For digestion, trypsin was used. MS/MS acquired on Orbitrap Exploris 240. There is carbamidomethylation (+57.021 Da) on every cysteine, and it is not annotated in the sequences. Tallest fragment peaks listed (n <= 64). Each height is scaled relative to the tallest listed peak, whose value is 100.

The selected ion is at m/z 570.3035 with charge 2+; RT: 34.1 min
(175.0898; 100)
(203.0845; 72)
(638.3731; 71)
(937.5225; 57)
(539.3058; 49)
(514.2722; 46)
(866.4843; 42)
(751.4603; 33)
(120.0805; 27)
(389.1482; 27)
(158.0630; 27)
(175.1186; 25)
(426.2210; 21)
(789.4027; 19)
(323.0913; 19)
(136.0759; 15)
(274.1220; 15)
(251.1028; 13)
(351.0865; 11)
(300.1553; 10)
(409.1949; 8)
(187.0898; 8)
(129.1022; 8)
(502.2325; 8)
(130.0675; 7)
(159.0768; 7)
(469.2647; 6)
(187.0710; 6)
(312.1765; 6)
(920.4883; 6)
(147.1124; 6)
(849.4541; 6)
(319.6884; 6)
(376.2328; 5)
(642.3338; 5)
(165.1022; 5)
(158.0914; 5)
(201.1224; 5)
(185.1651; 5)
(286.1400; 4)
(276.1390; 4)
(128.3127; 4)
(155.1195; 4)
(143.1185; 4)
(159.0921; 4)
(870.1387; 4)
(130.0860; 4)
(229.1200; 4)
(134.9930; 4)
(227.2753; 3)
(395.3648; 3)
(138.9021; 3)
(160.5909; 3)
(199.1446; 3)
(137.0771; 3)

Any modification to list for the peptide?
No reportable modification.

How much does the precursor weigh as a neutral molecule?
1138.592 Da = 2 × (m/z − 1.00728).

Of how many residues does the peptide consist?
10 residues in total.

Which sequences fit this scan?
AMADIVINHR
Confidence: almost certain
Lower-ranked matches: nothing close

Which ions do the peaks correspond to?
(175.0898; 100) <a2>
(203.0845; 72) <b2>
(638.3731; 71) <y5>
(937.5225; 57) <y8>
(539.3058; 49) <y4>
(514.2722; 46) <n/a>
(866.4843; 42) <y7>
(751.4603; 33) <y6>
(120.0805; 27) <n/a>
(389.1482; 27) <b4>
(158.0630; 27) <n/a>
(175.1186; 25) <y1>
(426.2210; 21) <y3>
(789.4027; 19) <n/a>
(323.0913; 19) <n/a>
(136.0759; 15) <n/a>
(274.1220; 15) <b3>
(251.1028; 13) <n/a>
(351.0865; 11) <n/a>
(300.1553; 10) <internal ADI>
(409.1949; 8) <y3-NH3>
(187.0898; 8) <n/a>
(129.1022; 8) <n/a>
(502.2325; 8) <b5>
(130.0675; 7) <n/a>
(159.0768; 7) <internal AD-CO>
(469.2647; 6) <y8++>
(187.0710; 6) <internal AD>
(312.1765; 6) <y2>
(920.4883; 6) <y8-NH3>
(147.1124; 6) <n/a>
(849.4541; 6) <y7-NH3>
(319.6884; 6) <y5++>
(376.2328; 5) <y6++>
(642.3338; 5) <n/a>
(165.1022; 5) <n/a>
(158.0914; 5) <y1-NH3>
(201.1224; 5) <internal DI-CO>
(185.1651; 5) <n/a>
(286.1400; 4) <n/a>
(276.1390; 4) <n/a>
(128.3127; 4) <n/a>
(155.1195; 4) <n/a>
(143.1185; 4) <n/a>
(159.0921; 4) <n/a>
(870.1387; 4) <n/a>
(130.0860; 4) <n/a>
(229.1200; 4) <internal DI>
(134.9930; 4) <n/a>
(227.2753; 3) <n/a>
(395.3648; 3) <n/a>
(138.9021; 3) <n/a>
(160.5909; 3) <n/a>
(199.1446; 3) <n/a>
(137.0771; 3) <n/a>

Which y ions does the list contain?
y1, y2, y3, y4, y5, y6, y7 and y8.

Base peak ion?
At m/z 175.0898 the ion is a2, which denotes the first 2 residues (AM), charge 1+, minus CO.